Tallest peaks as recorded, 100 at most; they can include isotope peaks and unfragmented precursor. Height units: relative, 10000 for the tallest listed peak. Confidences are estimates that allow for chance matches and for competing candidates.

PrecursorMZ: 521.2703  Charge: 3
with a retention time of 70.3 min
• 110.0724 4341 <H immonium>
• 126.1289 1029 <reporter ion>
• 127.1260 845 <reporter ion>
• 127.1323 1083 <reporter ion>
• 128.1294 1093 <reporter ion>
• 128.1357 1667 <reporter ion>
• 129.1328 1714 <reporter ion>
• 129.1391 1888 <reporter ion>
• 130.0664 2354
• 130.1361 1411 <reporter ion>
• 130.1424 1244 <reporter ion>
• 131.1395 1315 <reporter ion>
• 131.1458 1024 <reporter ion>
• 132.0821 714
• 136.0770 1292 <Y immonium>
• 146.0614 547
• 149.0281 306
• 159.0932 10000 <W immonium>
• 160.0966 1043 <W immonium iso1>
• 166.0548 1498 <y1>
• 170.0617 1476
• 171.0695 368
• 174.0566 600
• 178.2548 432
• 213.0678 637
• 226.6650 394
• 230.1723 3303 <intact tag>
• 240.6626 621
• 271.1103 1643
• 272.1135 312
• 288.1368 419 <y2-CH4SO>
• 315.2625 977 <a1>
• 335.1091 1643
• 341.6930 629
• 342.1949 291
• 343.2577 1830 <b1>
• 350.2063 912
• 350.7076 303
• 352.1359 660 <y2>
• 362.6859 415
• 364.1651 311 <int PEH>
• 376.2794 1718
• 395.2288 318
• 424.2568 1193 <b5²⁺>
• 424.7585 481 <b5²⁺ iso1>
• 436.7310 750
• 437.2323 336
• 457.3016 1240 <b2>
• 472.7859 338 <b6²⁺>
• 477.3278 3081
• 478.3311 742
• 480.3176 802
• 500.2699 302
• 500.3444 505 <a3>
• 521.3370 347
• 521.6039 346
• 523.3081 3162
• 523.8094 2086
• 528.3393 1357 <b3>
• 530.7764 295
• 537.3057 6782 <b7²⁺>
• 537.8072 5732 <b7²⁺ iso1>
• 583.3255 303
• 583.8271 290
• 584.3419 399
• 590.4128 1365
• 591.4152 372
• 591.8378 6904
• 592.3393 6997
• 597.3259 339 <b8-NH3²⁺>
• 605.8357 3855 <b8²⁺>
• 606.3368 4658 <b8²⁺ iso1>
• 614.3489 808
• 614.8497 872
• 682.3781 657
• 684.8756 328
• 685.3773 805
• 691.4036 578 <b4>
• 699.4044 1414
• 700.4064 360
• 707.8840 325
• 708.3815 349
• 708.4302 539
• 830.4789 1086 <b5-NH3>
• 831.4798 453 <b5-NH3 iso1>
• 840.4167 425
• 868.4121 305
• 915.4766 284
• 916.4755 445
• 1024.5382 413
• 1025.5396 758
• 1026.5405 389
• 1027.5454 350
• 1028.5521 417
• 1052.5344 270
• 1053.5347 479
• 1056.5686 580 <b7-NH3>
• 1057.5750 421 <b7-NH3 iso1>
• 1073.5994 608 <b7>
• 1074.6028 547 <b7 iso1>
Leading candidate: (+229.16)-INAYRPEHWM(+15.99)
Estimated confidence: 0.98
Not ruled out: none
Modified residues: a TMT 6/10/11-plex tag on the N-terminus and oxidation on M10; Matched intensity: 56%; Backbone bonds with an ion: 9 of 9; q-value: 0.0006; From protein: DNA mismatch repair protein MutS (mutS, B8FWE9); Protein positions: 240-249; Species: Desulfitobacterium hafniense; Precursor neutral mass: 1560.789 Da; Specificity: one end was not made by the enzyme; Order taken from the database: none

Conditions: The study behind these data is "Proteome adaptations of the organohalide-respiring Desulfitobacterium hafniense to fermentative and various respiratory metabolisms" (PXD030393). Biological source: Desulfitobacterium hafniense DCB-2. Experimental condition: strain: DCB-2; material: cells; extract: OFF-Gel peptide fraction; fraction: 09. The digestion used trypsin. Fragmentation was carried out by HCD, with Orbitrap Fusion Lumos as the instrument.